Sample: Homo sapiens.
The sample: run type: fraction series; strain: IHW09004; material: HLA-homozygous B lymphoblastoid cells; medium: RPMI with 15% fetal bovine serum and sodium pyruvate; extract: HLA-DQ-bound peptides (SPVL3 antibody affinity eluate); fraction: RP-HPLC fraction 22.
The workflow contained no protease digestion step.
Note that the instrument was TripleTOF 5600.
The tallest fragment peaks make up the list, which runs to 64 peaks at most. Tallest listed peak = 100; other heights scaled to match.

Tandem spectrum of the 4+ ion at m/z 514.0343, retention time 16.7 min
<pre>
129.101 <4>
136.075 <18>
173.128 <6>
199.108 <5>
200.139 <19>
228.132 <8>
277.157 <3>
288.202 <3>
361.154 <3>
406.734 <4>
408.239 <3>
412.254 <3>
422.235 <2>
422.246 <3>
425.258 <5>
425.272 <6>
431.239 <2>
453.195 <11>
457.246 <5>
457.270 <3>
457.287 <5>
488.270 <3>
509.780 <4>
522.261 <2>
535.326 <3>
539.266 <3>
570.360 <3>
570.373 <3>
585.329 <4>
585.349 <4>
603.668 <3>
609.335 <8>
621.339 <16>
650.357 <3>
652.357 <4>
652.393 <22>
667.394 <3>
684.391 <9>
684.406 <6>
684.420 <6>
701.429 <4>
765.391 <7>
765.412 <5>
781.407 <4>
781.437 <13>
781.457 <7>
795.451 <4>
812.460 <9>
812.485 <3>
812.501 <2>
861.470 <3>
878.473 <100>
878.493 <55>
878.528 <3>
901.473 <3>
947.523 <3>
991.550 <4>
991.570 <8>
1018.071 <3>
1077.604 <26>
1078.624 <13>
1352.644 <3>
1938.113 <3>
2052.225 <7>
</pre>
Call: NLKTLNQYSIPEINHRL
ID confidence: confident
Competing matches: none
PTMs: none
Theoretical neutral mass: 2052.1116 Da
Error: -1.7 ppm
Share of listed intensity explained: 43%
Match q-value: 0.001
Source protein: Carbohydrate sulfotransferase 11 (CHST11, Q9NPF2)
Protein positions: 160-176
Protein's organism: Homo sapiens
Order not fixed by the main ion series: N1-L2, K3-T4, I13-N14, R16-L17
Peak identities:
878.493	y7
652.393	y5
200.139	a2
136.075	imm(Y)
621.339	y10++
781.437	y6
812.460	b7
609.335	y15+++
228.132	b2
991.570	y8
684.406	b6
425.258	y3
457.246	y11+++
795.451	b7-NH3
406.734	b7++
509.780	prec-NH3++++
861.470	y7-NH3
457.270	b4
488.270	b8++
288.202	y2
570.360	b5
408.239	y3-NH3
431.239	y7-NH3++